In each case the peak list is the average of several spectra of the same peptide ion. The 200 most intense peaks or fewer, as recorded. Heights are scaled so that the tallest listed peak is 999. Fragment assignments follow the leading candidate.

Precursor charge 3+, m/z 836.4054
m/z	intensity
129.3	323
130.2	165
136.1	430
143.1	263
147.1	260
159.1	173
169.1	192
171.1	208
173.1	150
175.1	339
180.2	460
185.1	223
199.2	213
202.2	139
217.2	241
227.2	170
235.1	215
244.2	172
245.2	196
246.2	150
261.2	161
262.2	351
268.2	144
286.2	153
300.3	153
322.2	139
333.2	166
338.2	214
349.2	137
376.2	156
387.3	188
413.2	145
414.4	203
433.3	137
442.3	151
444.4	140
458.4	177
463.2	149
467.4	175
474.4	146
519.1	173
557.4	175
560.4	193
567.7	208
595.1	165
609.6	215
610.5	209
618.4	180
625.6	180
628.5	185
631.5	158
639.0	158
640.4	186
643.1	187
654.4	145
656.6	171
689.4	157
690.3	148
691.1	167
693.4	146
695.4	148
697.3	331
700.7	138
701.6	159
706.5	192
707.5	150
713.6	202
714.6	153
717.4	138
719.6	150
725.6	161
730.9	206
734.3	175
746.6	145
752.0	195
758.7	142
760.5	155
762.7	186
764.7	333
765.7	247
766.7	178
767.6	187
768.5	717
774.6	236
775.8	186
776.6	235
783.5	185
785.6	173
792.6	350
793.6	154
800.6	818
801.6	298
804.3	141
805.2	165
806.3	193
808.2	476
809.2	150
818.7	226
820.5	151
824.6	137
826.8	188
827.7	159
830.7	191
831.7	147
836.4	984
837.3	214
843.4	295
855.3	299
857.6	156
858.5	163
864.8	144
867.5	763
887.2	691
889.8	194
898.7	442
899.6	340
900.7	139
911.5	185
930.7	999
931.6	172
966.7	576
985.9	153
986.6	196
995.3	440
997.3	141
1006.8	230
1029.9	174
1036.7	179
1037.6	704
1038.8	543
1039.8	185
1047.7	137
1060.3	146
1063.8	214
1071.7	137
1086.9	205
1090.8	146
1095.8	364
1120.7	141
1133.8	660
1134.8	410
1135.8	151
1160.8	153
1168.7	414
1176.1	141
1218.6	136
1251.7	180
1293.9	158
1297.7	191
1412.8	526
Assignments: 175.1 y1 +R, 458.4 y4 +GLL, 557.4 y5 +V, 656.6 y6 +V, 713.6 y7 +G, 800.6 y8 +S, 899.6 y9 +V, 1036.7 y10 +H, 1133.8 y11 +P, 1293.9 y12 +C(cam), 691.1 y13++ +S, 764.7 y14++ +M(ox), 808.2 y15++ +S, 858.5 y16++ +T, 887.2 y17++ +G, 930.7 y18++ +S, 995.3 y19++ +E, 1095.8 y21++ +NS, 171.1 b2 +VA, 783.5 y8-NH3, 717.4 b7-H2O, 801.6 y8 13C, 900.7 y9 13C, 1134.8 y11 13C
Interpretation: VAFNSESGTSM(ox)SC(cam)PHVSGVVGLLR
Certainty: 0.99
Modified residues: oxidation on M11 and carbamidomethylation on C13
Bond coverage: 19 of 23
Order not shown by the fragments: V1-A2, N4-S5, G21-L23

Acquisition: The analysed material came from Zea mays. Fragmentation used: HCD. Low-resolution MS/MS; allow 0.5 m/z on fragment masses.